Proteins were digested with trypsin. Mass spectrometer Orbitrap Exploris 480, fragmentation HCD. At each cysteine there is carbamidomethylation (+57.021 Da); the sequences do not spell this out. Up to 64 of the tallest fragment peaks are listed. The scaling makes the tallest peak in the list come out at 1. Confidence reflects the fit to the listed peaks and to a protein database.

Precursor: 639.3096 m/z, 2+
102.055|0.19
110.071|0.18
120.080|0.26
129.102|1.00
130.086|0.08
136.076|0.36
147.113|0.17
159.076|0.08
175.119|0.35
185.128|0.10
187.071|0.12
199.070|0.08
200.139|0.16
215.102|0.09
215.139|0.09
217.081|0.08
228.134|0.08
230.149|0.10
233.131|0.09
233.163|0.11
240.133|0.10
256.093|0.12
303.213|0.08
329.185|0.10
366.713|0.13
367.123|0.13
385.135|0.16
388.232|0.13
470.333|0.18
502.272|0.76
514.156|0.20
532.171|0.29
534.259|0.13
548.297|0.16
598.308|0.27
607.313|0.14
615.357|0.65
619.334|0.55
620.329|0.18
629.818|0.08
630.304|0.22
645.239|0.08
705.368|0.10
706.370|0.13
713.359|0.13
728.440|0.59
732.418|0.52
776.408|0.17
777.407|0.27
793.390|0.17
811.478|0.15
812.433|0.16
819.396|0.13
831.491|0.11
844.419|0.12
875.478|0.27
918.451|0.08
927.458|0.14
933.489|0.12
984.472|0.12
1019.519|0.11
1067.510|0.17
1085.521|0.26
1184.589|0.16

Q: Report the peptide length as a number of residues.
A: The peptide has 11 residues.

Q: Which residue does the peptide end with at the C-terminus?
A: Arginine (R)

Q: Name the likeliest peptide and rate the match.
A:
* EGSEM[+15.9949]LINNVR: 0.99

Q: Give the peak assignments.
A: a1 102.055; a2 159.076; y1 175.119; b2 187.071; b3-H2O 256.093; b4-H2O 385.135; y3 388.232; y4 502.272; b5-H2O 532.171; precursor-CH4SO 2+ 607.313; y5 615.357; precursor-H2O 2+ 630.304; y6 728.440; y7-CH4SO 811.478; y7 875.478
Likely interfering peptide: VNDREVVDGTVIAMNKR (3+), giving y2 303.213; y4 548.297; y5 619.334; b6 713.359; y6 732.418; y7 831.491; b8 927.458; b9 984.472; b10 1085.521; b11 1184.589